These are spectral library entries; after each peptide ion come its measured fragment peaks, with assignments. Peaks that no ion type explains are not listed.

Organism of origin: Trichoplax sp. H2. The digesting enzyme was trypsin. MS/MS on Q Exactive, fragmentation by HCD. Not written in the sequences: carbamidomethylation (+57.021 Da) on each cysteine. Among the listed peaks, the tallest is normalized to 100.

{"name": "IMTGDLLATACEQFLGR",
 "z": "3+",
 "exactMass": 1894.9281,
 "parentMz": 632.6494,
 "peaks": {"101.071": [14, "imm Q"], "102.055": [32, "imm E"], "120.081": [80, "imm F"], "133.043": [24, "imm C(cam)"], "175.119": [51, "y1"], "217.136": [100, "a2"], "232.140": [60, "y2"], "245.130": [24, "b2"], "274.103": [26, "int TGD"], "286.139": [11, "int GDL"], "345.224": [24, "y3"], "492.291": [44, "y4"], "603.322": [11, "y5-NH3"], "620.345": [28, "y5"], "749.392": [65, "y6"], "909.420": [70, "y7"], "980.450": [35, "y8"], "1081.503": [13, "y9"]}}
Estimated confidence: 99%

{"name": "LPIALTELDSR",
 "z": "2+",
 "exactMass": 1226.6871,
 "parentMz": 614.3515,
 "peaks": {"86.097": [100, "imm L/I"], "175.120": [4, "y1"], "183.149": [33, "a2"], "201.122": [6, "int LD-CO"], "211.144": [29, "b2"], "215.139": [6, "int LT"], "229.116": [4, "int LD"], "243.133": [7, "int EL"], "262.151": [15, "y2"], "282.181": [8, "int PIA"], "720.343": [7, "y6"], "904.466": [7, "y8"]}}
Estimated confidence: 99%

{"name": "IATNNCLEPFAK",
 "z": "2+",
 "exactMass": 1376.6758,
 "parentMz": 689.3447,
 "peaks": {"129.102": [16, "y1-H2O"], "130.086": [19, "y1-NH3"], "133.043": [77, "imm C(cam)"], "147.113": [30, "y1"], "157.133": [100, "a2"], "185.128": [61, "b2"], "218.149": [13, "y2"], "268.166": [10, "b3-H2O"], "462.269": [96, "y4"], "704.392": [12, "y6"], "978.465": [13, "y8"]}}
Estimated confidence: 99%